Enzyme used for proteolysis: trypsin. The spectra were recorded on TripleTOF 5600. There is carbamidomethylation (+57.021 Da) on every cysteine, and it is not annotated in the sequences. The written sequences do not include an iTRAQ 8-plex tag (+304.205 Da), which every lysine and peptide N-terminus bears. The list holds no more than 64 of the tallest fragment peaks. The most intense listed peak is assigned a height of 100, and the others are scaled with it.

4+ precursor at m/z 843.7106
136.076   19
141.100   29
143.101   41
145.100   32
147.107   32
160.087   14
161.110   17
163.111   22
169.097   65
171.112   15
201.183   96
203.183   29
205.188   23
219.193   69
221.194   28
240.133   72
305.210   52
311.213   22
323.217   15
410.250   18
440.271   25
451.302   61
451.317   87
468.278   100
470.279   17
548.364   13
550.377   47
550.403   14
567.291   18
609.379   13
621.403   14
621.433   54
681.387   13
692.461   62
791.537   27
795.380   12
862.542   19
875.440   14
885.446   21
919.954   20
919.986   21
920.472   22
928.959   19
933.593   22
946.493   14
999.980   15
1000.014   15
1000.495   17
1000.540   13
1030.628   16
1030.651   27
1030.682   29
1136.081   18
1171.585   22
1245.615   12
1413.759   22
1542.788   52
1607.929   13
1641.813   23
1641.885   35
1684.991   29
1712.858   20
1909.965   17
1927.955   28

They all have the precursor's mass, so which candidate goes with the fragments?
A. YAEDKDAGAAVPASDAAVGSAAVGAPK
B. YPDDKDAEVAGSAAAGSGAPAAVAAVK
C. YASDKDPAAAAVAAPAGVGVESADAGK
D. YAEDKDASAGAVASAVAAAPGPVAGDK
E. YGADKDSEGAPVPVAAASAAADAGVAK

Option B. The matched b and y ions number 3 for A, 19 for B, 2 for C, 2 for D and 4 for E.

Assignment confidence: 0.99
Interpreted peaks: immonium Y 136.076; int(AP) 169.097; int(VA) 171.112; int(APA) 240.133; whole tag 305.210; y3++ 311.213; y1+ 451.317; b1+ 468.278; y2+ 550.377; y3+ 621.433; y4+ 692.461; y5+ 791.537; b4+ 795.380; int(PDDKD) 875.440; b11++ 885.446; b12-H2O++ 919.986; b12-NH3++ 920.472; b12++ 928.959; y7+ 933.593; b14++ 1000.014; y8+ 1030.651; b18++ 1136.081; b19++ 1171.585; b7+ 1413.759; b8+ 1542.788; b9+ 1641.885; b13-H2O+ 1909.965; b13+ 1927.955